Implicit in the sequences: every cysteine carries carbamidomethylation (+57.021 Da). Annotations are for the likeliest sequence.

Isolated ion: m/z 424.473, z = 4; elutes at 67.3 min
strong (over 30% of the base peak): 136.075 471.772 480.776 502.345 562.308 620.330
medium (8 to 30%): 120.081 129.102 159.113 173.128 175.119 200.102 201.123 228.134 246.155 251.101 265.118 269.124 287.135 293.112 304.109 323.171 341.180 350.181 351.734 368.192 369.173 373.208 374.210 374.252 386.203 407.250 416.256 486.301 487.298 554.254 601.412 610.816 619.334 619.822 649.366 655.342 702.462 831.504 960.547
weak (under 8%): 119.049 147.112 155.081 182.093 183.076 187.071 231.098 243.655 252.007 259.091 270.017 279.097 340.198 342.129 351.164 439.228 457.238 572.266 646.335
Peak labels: 175.119 (y1 +R) | 246.155 (y2 +A) | 374.252 (y3 +K) | 502.345 (y4 +K) | 601.412 (y5 +V) | 702.462 (y6 +T) | 351.734 (y6^2) | 831.504 (y7 +E) | 416.256 (y7^2) | 960.547 (y8 +E) | 480.776 (y8^2) | 562.308 (y9^2 +Y) | 619.822 (y10^2 +D) | 655.342 (y11^2 +A) | 200.102 (b2 +QA) | 287.135 (b3 +S) | 386.203 (b4 +V) | 457.238 (b5 +A) | 572.266 (b6 +D) | 407.250 (y7-H2O^2) | 471.772 (y8-H2O^2) | 610.816 (y10-H2O^2) | 646.335 (y11-H2O^2) | 182.093 (b2-H2O) | 183.076 (b2-NH3) | 269.124 (b3-H2O) | 368.192 (b4-H2O) | 369.173 (b4-NH3) | 439.228 (b5-H2O) | 554.254 (b6-H2O) | 173.128 (internal-TV-CO) | 187.071 (internal-AD) | 201.123 (internal-TV) | 231.098 (internal-ET) | 251.101 (internal-DY-CO) | 259.091 (internal-EE) | 265.118 (internal-YE-CO) | 279.097 (internal-DY) | 293.112 (internal-YE) | 136.075 (imm. Y)
Top candidate: QASVADYEETVKKAR
Conf.: near certain, 99%
PTMs: none | Formula: C72H119N21O26 | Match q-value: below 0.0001 | Protein match: Alpha-aminoadipic semialdehyde dehydrogenase (ALDH7A1, P49419) | Residues: 82-96 | Organism: Homo sapiens | Precursor neutral mass: 1693.863 Da | Residues the ladder does not order: Q1-A2

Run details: Species listed for the study: Homo sapiens and Mus musculus. The protease used was trypsin. Instrument of acquisition: Q Exactive.